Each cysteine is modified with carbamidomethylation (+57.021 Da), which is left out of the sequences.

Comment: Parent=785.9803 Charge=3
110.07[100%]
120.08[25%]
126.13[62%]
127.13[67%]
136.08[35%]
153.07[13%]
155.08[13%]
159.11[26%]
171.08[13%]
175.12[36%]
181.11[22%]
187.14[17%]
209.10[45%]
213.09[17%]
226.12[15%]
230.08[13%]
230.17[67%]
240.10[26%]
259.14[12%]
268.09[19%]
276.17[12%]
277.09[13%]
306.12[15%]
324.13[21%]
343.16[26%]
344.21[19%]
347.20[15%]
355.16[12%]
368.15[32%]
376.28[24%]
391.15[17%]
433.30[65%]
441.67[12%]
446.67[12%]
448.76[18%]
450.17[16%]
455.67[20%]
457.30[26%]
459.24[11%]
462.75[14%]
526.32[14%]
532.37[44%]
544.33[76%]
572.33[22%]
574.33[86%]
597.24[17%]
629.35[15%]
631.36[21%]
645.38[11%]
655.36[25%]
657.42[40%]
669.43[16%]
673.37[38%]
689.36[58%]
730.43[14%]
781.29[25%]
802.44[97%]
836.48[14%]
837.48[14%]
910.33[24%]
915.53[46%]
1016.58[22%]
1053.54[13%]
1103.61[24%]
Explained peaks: 175.12 y1 +R | 276.17 y2 +T | 347.20 y3 +A | 574.33 y5 +NL | 689.36 y6 +D | 802.44 y7 +L | 915.53 y8 +I | 1016.58 y9 +T | 1103.61 y10 +S | 209.10 b2 +HA | 324.13 b3 +D | 259.14 y2-NH3 | 306.12 b3-H2O | 450.17 b5-H3PO4 | 597.24 b6-H3PO4 | 181.11 a2 | 343.16 int. LDN | 110.07 imm. H | 120.08 imm. F
Sequence: HADGS[Phospho]FS[Phospho]DEM[Oxidation]STILDNLATR
Probability: 0.95
Calculated monoisotopic mass: 2354.9127 Da | Error: +2.7 ppm | Cleavages seen: 11 of 19 | From protein: Pro-glucagon (Gcg, P55095) | Residues: 146-165 | Order not fixed by the main ion series: H1-A2, G4-M10, N16-L17

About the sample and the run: Origin (species): Mus musculus. Sample conditions: strain: C57BL/6J; material: pancreatic islets.